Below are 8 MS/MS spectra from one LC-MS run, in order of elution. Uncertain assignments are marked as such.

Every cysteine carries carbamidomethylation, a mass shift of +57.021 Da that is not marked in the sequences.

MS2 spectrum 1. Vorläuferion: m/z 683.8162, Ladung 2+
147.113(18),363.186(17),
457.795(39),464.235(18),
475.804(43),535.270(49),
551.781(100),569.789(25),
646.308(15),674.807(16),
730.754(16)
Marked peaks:
m/z 535.270: y5
m/z 464.235: y4
m/z 147.113: y1
m/z 363.186: y3
m/z 674.807: parent-H2O²⁺
m/z 646.308: y6-NH3
Candidates:
1. EANM(ox)K(gg)QATSEK (0.90)

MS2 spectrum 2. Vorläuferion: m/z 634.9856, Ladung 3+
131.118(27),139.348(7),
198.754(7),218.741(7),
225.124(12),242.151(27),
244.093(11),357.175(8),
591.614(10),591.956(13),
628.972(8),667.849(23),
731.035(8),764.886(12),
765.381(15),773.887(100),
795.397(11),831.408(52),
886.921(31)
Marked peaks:
m/z 773.887: y12²⁺
m/z 831.408: y13²⁺
m/z 886.921: y14-NH3²⁺
m/z 242.151: b2
m/z 667.849: y10²⁺
m/z 765.381: y12-NH3²⁺
m/z 764.886: y12-H2O²⁺
m/z 225.124: b2-NH3
m/z 244.093: int(QD)
m/z 628.972: parent-H2O³⁺
m/z 357.175: b3
Candidates:
1. IQDPDKK(gg)EETQKSDK (0.20)
2. IQDPDK(gg)KEETQKSDK (0.15)
3. IQDPDKKEETQK(gg)SDK (0.15)
4. IQDPDKKEETQKSDK(gg) (0.05)
The peaks do not settle the modification site.

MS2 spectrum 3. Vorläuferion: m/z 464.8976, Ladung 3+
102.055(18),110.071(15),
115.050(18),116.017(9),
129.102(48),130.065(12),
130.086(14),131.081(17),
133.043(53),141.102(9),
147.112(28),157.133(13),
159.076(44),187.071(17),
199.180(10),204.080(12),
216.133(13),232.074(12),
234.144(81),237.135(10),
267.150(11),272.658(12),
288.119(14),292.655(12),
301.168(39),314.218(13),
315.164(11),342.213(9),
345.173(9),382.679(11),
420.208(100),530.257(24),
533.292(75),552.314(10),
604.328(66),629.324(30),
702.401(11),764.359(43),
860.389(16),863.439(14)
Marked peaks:
m/z 420.208: y4
m/z 234.144: y2
m/z 533.292: y5
m/z 604.328: y6
m/z 133.043: Imm-C(cam)
m/z 129.102: y1-H2O
m/z 159.076: b2
m/z 764.359: y7
m/z 629.324: b5
m/z 147.112: y1
m/z 530.257: b4
m/z 102.055: Imm-E
m/z 131.081: a2
m/z 187.071: int(GE)
m/z 860.389: b7
m/z 288.119: b3
m/z 130.086: y1-NH3
m/z 216.133: y2-H2O
m/z 314.218: int(K(gg)V-CO)
m/z 204.080: int(CA-CO)
m/z 232.074: int(CA)
m/z 315.164: b5²⁺
m/z 382.679: y7²⁺
m/z 267.150: y5²⁺
m/z 345.173: y3-H2O
m/z 342.213: int(K(gg)V)
Candidates:
1. TGEK(gg)VCALGESK (0.99)

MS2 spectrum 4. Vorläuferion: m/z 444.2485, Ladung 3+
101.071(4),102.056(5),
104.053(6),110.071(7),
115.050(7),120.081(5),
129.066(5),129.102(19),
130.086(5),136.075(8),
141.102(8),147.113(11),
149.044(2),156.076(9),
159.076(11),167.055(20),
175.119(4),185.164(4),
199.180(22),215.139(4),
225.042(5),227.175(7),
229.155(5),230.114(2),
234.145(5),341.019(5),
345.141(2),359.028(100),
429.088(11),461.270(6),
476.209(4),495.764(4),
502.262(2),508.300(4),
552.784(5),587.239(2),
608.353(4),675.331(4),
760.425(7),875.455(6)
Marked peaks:
m/z 199.180: a2
m/z 129.102: y1-H2O
m/z 147.113: y1
m/z 760.425: y6
m/z 227.175: b2
m/z 875.455: y7
m/z 461.270: y4
m/z 234.145: y2
m/z 130.086: y1-NH3
m/z 552.784: y10²⁺
m/z 230.114: int(TGA)
m/z 502.262: y9²⁺
m/z 345.141: int(TGAD)
Candidates:
1. LLTGADGK(gg)NLSK (0.99)

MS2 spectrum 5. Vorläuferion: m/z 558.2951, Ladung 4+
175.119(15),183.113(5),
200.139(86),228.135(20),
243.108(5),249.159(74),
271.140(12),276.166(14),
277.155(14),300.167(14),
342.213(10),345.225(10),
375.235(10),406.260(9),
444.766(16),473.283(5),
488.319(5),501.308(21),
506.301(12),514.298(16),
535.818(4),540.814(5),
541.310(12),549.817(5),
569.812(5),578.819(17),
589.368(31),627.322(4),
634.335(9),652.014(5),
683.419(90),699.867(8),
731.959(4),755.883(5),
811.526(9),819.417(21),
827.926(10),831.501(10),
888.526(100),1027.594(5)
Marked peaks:
m/z 683.419: y6
m/z 200.139: int(QV-CO)
m/z 249.159: a2
m/z 819.417: y14-NH3²⁺
m/z 228.135: int(QV)
m/z 578.819: y10²⁺
m/z 514.298: y9²⁺
m/z 175.119: y1
m/z 277.155: b2
m/z 300.167: int(GK(gg))
m/z 541.310: int(LGK(gg)Q)
m/z 342.213: y6²⁺
m/z 827.926: y14²⁺
m/z 345.225: y3
m/z 406.260: y7²⁺
m/z 634.335: y11-NH3²⁺
m/z 699.867: y12²⁺
m/z 652.014: y16³⁺
m/z 569.812: y10-H2O²⁺
m/z 473.283: y4
m/z 243.108: int(QN)
m/z 1027.594: y9
Candidates:
1. YLGK(gg)QQNQESEKPLQVAR (0.99)

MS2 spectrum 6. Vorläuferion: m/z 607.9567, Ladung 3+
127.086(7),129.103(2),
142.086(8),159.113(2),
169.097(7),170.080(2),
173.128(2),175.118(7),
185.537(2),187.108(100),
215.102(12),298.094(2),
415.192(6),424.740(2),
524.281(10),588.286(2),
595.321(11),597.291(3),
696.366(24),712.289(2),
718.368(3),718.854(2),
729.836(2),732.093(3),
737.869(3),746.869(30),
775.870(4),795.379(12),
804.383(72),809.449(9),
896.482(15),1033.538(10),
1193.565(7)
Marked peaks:
m/z 187.108: a2
m/z 804.383: y13²⁺
m/z 746.869: y12²⁺
m/z 696.366: y6
m/z 896.482: y8
m/z 215.102: b2
m/z 795.379: y13-H2O²⁺
m/z 595.321: y5
m/z 524.281: y4
m/z 1033.538: y9
m/z 809.449: y7
m/z 175.118: y1
m/z 1193.565: y10
m/z 415.192: int(DGK(gg))
m/z 737.869: y12-H2O²⁺
m/z 597.291: y10²⁺
m/z 588.286: y10-H2O²⁺
m/z 298.094: int(CH)
Candidates:
1. DVDGK(gg)CHSLTASYVR (0.99)

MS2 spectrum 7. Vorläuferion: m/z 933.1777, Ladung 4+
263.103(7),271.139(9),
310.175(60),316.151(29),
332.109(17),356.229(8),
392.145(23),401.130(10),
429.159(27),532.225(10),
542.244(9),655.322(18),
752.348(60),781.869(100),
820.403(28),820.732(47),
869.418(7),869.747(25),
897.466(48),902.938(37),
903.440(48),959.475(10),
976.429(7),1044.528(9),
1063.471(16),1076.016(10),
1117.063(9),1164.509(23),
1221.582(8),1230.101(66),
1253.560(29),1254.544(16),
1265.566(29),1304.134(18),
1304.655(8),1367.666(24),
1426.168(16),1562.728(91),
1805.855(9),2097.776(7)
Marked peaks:
m/z 781.869: y14²⁺
m/z 1562.728: y14
m/z 1230.101: y21²⁺
m/z 310.175: y2
m/z 752.348: y6
m/z 903.440: y15²⁺ M+1
m/z 820.732: y21³⁺ M+1
m/z 902.938: y15²⁺
m/z 1265.566: y11
m/z 316.151: b3
m/z 820.403: y21³⁺
m/z 429.159: int(PESD)
m/z 1164.509: y10
m/z 392.145: int(FDE)
m/z 332.109: int(DDT)
m/z 1063.471: y9
m/z 959.475: y16²⁺
m/z 532.225: b5
m/z 542.244: int(PESDI)
m/z 1117.063: y19²⁺
m/z 1221.582: y21-NH3²⁺
m/z 356.229: int(LK(gg))
m/z 869.418: y22³⁺
m/z 263.103: int(FD)
m/z 976.429: y8
Candidates:
1. SIDDTSNFDEFPESDILK(gg)PTVTTSSHPETDYK (0.90)

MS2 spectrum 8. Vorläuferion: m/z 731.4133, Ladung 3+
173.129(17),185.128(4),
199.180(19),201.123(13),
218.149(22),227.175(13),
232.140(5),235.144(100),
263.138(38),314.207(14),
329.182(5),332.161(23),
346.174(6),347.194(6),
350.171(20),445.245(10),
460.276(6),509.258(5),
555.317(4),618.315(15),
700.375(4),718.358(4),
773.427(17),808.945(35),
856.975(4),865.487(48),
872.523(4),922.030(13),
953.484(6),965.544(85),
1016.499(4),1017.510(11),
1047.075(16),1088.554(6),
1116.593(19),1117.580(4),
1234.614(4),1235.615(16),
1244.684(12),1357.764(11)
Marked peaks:
m/z 235.144: a2
m/z 965.544: y17²⁺
m/z 865.487: y15²⁺
m/z 263.138: b2
m/z 808.945: y14²⁺
m/z 332.161: b3-H2O
m/z 218.149: y2
m/z 350.171: b3
m/z 1116.593: y9
m/z 199.180: int(IL-CO)
m/z 773.427: y13²⁺
m/z 1047.075: y18²⁺
m/z 314.207: int(SIL)
m/z 227.175: int(IL)
m/z 201.123: y2-NH3
m/z 922.030: y16²⁺
m/z 1244.684: y10
m/z 1357.764: y11
m/z 445.245: b4-H2O
m/z 460.276: y4
m/z 347.194: y3
m/z 329.182: y3-H2O
m/z 185.128: int(LA)
m/z 872.523: y7
m/z 856.975: y15-NH3²⁺
Candidates:
1. VYSILASTLKDEGK(gg)LLEAK (0.99)

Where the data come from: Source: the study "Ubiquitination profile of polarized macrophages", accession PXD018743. This one is from Mus musculus. Sample conditions: material: macrophages; treatment: vehicle (PBS); extract: K-ε-GG ubiquitin remnant peptide enrichment. Protein cleavage by trypsin. Fragment spectra were generated by HCD and measured on Q Exactive.